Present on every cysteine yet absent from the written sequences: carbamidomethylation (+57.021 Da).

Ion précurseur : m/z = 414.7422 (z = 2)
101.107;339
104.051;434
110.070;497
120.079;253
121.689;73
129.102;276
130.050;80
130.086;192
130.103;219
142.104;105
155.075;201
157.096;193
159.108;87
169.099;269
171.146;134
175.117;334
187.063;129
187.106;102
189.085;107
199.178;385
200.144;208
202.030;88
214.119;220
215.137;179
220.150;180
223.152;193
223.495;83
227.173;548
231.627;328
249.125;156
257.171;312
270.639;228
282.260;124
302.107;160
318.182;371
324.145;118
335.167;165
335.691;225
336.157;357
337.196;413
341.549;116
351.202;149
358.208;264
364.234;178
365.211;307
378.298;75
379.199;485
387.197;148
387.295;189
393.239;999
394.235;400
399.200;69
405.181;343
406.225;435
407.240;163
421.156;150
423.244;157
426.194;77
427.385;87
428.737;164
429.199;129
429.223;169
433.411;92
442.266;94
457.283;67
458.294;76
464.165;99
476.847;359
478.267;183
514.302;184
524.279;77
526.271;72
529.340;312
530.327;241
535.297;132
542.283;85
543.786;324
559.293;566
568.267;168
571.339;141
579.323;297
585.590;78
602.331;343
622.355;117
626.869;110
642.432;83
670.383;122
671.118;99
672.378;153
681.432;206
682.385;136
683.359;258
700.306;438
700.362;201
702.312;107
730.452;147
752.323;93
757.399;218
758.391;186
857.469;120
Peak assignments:
351.20,y3
559.29,y5
672.38,y6
157.10,b1
407.24,b3
535.30,b5
130.09,y1-NH3
129.10,a1
406.23,p-NH3++
101.11,imm(K)
110.07,imm(H)
120.08,imm(F)
Candidate peptides: {"(+43.01)-LLHAGFK": "40%"}
Observed mass: 827.470 Da

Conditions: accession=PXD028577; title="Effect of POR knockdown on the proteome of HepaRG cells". Taxon: Homo sapiens. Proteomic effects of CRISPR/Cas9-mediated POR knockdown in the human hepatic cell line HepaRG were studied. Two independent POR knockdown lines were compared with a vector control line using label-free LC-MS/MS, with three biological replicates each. The proteins were cleaved with trypsin. Analysis was carried out on 6550 iFunnel Q-TOF LC/MS.